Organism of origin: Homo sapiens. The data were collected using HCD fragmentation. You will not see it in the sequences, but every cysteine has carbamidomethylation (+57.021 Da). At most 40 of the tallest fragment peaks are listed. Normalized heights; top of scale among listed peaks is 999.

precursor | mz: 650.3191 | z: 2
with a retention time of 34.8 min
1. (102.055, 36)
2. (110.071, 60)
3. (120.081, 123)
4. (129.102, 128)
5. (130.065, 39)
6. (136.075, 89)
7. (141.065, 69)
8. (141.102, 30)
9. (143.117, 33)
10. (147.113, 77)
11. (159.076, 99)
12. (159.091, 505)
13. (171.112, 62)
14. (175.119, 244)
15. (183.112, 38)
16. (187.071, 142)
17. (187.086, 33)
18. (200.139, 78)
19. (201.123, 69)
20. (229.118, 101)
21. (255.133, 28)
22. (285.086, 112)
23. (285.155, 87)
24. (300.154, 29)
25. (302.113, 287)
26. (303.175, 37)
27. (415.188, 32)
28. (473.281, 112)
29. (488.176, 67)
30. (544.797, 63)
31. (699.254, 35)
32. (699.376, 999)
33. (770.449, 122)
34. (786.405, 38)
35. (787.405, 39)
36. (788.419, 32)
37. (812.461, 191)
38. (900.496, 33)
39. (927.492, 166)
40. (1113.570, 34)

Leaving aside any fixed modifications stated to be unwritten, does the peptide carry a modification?
No.

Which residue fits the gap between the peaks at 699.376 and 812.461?
The separation is 113.085, consistent with leucine or isoleucine (L/I) at residue mass 113.084.

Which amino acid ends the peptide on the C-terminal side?
The residue is arginine (R).

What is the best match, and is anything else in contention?
GEWDLPEAVQR (near certain)

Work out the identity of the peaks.
102.06 imm. E | 143.12 int. AV-CO | 159.08 a(2) | 159.09 imm. W | 171.11 int. AV | 175.12 y(1) | 187.07 b(2) | 201.12 int. DL-CO | 229.12 int. DL | 300.15 int. EAV | 302.11 int. WD | 303.18 y(2) | 473.28 y(4) | 488.18 b(4) | 699.38 y(6) | 812.46 y(7) | 927.49 y(8) | 1113.57 y(9)